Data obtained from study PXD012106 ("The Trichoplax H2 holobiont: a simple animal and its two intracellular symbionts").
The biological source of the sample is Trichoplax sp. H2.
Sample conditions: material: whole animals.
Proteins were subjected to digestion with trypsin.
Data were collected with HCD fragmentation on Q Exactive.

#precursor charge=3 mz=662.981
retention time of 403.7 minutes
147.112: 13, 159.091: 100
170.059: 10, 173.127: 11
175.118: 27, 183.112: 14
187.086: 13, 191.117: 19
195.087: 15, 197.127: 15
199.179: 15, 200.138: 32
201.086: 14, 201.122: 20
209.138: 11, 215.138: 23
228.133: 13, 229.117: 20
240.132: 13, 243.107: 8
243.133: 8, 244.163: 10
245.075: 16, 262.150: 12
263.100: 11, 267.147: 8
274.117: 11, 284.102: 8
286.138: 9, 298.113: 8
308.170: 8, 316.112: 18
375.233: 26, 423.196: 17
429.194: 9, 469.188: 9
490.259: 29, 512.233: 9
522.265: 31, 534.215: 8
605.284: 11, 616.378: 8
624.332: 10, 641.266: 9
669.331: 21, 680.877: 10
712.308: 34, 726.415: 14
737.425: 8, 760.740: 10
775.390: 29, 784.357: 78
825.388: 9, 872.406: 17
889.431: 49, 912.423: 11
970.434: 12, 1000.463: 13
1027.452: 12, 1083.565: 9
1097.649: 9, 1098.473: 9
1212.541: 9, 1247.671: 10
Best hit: HGIDVFDWQNLGDDISR
Confidence in the match: very strong
Also possible: none close
Modified residues: none | Elemental formula: C87H127N25O29 | Monoisotopic mass: 1985.9232 Da | Matched intensity: 60% | Bond coverage: 14 of 16 | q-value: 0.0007 | Precursor neutral mass: 1985.921 Da
Interpreted peaks: y_1 (175.118) | y_2 (262.150) | y_3 (375.233) | y_4 (490.259) | y_5 (605.284) | y_7 (775.390) | y_8 (889.431) | b_2 (195.087) | b_3 (308.170) | b_4 (423.196) | b_5 (522.265) | b_6 (669.331) | b_7 (784.357) | b_8 (970.434) | b_10 (1212.541) | y_8-NH3 (872.406) | y_9-NH3 (1000.463) | int(IS-CO) (173.127) | int(IS-H2O) (183.112) | int(NL-CO) (200.138) | int(IS) (201.122) | int(NL) (228.133) | int(ID) (229.117) | int(QN) (243.107) | int(FD) (263.100) | int(GID) (286.138) | imm W (159.091)